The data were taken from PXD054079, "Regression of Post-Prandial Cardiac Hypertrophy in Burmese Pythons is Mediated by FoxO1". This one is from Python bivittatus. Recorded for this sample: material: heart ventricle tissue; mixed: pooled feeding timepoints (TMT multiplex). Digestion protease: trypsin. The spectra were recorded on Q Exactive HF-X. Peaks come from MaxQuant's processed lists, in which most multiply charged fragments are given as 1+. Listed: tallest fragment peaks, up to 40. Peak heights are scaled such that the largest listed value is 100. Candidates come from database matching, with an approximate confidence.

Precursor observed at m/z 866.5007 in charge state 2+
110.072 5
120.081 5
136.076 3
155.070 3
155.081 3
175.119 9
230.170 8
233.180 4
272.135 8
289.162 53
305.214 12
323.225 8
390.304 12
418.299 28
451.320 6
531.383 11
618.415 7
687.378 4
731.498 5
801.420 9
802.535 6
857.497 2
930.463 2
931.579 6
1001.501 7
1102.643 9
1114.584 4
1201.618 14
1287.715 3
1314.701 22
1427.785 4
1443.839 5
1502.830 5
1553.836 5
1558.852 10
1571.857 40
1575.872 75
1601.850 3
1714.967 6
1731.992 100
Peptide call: (+304.21)-IISLAENGLLDNR
Confidence in the match: 0.99
Modified residues: a TMTpro tag on the N-terminus; Calculated mass: 1730.9851 Da; Precursor mass error: +1.0 ppm; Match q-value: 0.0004; Protein match: Junctional protein associated with coronary artery disease isoform X1 (JCAD, A0A9F5IUJ3); Organism: Python bivittatus; Precursor neutral mass: 1730.987 Da; Residues the ladder does not order: L9-D11
Fragment assignments: y1 = 175.119 | y2 = 289.162 | y6 = 687.378 | y7 = 801.420 | y8 = 930.463 | y9 = 1001.501 | y10 = 1114.584 | y11 = 1201.618 | y12 = 1314.701 | b1 = 418.299 | b2 = 531.383 | b3 = 618.415 | b4 = 731.498 | b5 = 802.535 | b6 = 931.579 | b8 = 1102.643 | b11 = 1443.839 | y2-NH3 = 272.135 | a1 = 390.304 | parent-H2O^2 = 857.497 | parent = 1731.992 | whole tag = 305.214